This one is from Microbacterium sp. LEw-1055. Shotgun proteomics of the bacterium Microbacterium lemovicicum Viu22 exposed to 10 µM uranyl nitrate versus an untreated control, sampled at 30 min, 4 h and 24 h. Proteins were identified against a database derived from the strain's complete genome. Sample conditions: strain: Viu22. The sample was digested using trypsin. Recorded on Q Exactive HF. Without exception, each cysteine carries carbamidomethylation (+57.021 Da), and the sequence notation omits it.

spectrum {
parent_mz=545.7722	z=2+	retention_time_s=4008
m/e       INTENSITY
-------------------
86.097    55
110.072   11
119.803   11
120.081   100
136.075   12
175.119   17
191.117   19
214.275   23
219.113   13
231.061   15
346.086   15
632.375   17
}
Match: DDDLSALSVR (confidence 90%)
Modified residues: none
Molecular formula: C44H75N13O19
Theoretical neutral mass: 1089.5302 Da
Error: -0.3 ppm
Bonds covered: 4 of 9
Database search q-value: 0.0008
Precursor neutral mass: 1089.530 Da
Fragment ions:
| m/z | ion |
|---|---|
| 86.10 | L/I immonium |
| 632.38 | y6 |
| 175.12 | y1 |
| 346.09 | b3 |
| 231.06 | b2 |